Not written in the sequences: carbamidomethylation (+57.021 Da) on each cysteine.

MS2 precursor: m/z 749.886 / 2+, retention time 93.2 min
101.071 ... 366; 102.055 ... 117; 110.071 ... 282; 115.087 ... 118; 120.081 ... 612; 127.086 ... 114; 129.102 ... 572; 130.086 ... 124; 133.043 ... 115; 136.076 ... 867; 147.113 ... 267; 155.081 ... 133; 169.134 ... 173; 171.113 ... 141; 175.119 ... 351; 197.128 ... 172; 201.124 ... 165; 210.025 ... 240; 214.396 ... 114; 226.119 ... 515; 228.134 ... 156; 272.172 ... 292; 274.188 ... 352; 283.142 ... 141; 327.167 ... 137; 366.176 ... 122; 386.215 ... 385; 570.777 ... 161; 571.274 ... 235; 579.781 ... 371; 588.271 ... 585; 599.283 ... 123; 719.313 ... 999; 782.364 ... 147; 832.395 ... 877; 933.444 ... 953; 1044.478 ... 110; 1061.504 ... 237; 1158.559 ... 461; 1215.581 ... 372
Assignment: LGLGPQTLMSDNPR (confident, 99%)
Modified residues: none
Calculated mass: 1497.7610 Da
Share of listed intensity explained: 64%
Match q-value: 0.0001
From protein: Alpha-methylacyl-CoA racemase (DPMN_111575, A0A9D4QP61)
Residues: 93-106
Measured neutral mass: 1497.757 Da
Residues the ladder does not order: L1-G2, S10-D11
Annotated peaks:
101.071 ... 366 [Imm-Q]; 102.055 ... 117 [n/a]; 110.071 ... 282 [n/a]; 115.087 ... 118 [n/a]; 120.081 ... 612 [n/a]; 127.086 ... 114 [internal GP-CO]; 129.102 ... 572 [n/a]; 130.086 ... 124 [n/a]; 133.043 ... 115 [n/a]; 136.076 ... 867 [n/a]; 147.113 ... 267 [n/a]; 155.081 ... 133 [internal GP]; 169.134 ... 173 [n/a]; 171.113 ... 141 [b2]; 175.119 ... 351 [y1]; 197.128 ... 172 [n/a]; 201.124 ... 165 [n/a]; 210.025 ... 240 [n/a]; 214.396 ... 114 [n/a]; 226.119 ... 515 [internal PQ]; 228.134 ... 156 [internal GLG]; 272.172 ... 292 [y2]; 274.188 ... 352 [n/a]; 283.142 ... 141 [internal GPQ]; 327.167 ... 137 [internal PQT]; 366.176 ... 122 [n/a]; 386.215 ... 385 [y3]; 570.777 ... 161 [y10-H2O++]; 571.274 ... 235 [y10-NH3++]; 579.781 ... 371 [y10++]; 588.271 ... 585 [y5]; 599.283 ... 123 [y11-H2O++]; 719.313 ... 999 [y6]; 782.364 ... 147 [n/a]; 832.395 ... 877 [y7]; 933.444 ... 953 [y8]; 1044.478 ... 110 [y9-NH3]; 1061.504 ... 237 [y9]; 1158.559 ... 461 [y10]; 1215.581 ... 372 [y11]

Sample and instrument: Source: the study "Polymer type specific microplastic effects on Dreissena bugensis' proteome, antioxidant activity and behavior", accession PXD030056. Sample from Dreissena rostriformis bugensis. Sample conditions: material: digestive gland. The sample was digested using trypsin. Note that the instrument was Q Exactive HF-X.